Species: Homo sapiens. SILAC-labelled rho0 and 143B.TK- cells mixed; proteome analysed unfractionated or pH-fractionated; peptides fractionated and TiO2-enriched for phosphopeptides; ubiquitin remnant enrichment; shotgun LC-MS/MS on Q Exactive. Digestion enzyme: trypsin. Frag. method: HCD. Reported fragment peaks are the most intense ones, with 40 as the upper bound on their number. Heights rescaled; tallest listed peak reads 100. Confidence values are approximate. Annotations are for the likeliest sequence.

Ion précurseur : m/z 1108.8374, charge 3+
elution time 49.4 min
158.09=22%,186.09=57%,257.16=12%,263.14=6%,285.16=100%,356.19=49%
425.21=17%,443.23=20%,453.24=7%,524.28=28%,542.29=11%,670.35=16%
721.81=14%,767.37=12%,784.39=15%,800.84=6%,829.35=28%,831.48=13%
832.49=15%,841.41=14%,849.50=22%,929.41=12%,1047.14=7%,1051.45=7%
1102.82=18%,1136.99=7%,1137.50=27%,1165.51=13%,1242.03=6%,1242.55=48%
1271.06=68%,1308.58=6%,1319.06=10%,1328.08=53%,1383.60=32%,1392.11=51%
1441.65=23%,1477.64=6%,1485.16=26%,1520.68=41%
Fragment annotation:
- 721.81: y13²⁺
- 800.84: y15²⁺ +SA
- 829.35: y16²⁺ +G
- 929.41: y18²⁺ +SI
- 1136.99: y23²⁺
- 1165.51: y24²⁺ +G
- 1242.55: y26²⁺ +PG
- 1271.06: y27²⁺ +G
- 1328.08: y28²⁺ +N
- 1392.11: y29²⁺ +Q
- 1441.65: y30²⁺ +V
- 1485.16: y31²⁺ +S
- 1520.68: y32²⁺ +A
- 1047.14: y33³⁺ +V
- 186.09: b2 +NA
- 285.16: b3 +V
- 356.19: b4 +A
- 443.23: b5 +S
- 542.29: b6 +V
- 670.35: b7 +Q
- 784.39: b8 +N
- 841.41: b9 +G
- 1051.45: y21-NH3²⁺
- 1319.06: y28-H2O²⁺
- 1383.60: y29-NH3²⁺
- 425.21: b5-H2O
- 524.28: b6-H2O
- 767.37: b8-NH3
- 158.09: a2
- 257.16: a3
- 1102.82: parent-H2O³⁺
Call: NAVASVQNGPGGGPSSSSIGSASKSDESSTEETDK (prob. 90%)
PTMs: none
Formula: C131H214N40O61
Precursor error: +0.9 ppm
Cleavages seen: 14 of 34
Taxon: Homo sapiens
Observed mass: 3323.490 Da
Order not shown by the fragments: N1-A2, P10-G11, G13-S17, S18-I19, S21-A22, S23-K35